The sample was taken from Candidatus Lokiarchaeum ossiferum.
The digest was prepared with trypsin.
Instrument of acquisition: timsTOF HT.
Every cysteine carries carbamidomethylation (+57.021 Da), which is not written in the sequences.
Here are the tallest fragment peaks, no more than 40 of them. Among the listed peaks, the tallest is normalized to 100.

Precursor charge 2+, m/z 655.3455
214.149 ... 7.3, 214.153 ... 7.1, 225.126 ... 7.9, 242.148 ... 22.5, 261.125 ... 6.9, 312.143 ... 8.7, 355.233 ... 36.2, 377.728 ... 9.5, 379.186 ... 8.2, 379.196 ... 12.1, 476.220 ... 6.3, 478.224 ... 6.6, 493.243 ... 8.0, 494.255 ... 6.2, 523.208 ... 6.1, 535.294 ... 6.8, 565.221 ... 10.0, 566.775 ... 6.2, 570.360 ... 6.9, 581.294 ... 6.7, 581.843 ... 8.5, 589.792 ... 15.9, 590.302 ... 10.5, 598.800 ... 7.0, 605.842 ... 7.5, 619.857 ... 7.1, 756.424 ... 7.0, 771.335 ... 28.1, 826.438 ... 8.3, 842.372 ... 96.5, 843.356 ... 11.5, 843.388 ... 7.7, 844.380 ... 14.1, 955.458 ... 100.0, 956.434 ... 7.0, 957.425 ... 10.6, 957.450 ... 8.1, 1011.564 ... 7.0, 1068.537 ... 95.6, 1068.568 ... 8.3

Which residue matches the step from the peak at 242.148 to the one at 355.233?
gap=113.085; residue=leucine or isoleucine (L/I); residue mass=113.084

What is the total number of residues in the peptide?
Residues: 11.

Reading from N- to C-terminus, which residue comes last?
K, that is, lysine.

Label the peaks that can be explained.
379.196 [y3]; 493.243 [y4]; 771.335 [y6]; 842.372 [y7]; 955.458 [y8]; 478.224 [y8^2]; 1068.537 [y9]; 598.800 [y10^2]; 242.148 [b2]; 355.233 [b3]; 261.125 [y2-17]; 476.220 [y4-17]; 589.792 [y10-18^2]; 225.126 [b2-17]; 214.153 [a2]

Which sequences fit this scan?
IQILADYNTMK
Estimated confidence: 99%

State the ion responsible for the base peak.
At m/z 955.458: y8, corresponding to the last 8 residues (LADYNTMK), charge 1+.

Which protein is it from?
Aminopeptidase (NEF87_000897, A0ABY6HM77), residues 91 to 101.

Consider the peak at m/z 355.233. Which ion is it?
Peak at m/z 355.233, assigned b3: the first 3 residues (IQI), charge 1+.